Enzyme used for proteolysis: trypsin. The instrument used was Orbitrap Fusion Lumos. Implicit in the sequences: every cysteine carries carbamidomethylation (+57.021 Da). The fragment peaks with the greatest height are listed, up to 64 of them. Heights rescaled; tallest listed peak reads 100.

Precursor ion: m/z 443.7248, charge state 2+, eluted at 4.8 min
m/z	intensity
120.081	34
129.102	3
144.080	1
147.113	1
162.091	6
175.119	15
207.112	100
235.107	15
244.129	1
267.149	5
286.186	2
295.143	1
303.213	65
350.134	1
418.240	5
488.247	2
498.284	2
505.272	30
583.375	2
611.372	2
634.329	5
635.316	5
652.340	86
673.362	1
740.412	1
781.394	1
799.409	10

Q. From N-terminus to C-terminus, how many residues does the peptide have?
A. It has 7 residues.

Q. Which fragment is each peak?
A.
mz,ion
175.119,y1
303.213,y2
418.240,y3
505.272,y4
652.340,y5
799.409,y6
235.107,b2
286.186,y2-NH3
488.247,y4-NH3
634.329,y5-H2O
635.316,y5-NH3
781.394,y6-H2O
207.112,a2
244.129,internal-DK
267.149,internal-FF-CO
295.143,internal-FF
350.134,internal-FSD
120.081,F immonium

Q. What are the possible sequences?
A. SFFSDKR, probability 0.99

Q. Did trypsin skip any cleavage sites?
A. Missed cleavages: 1; C-terminal to K6.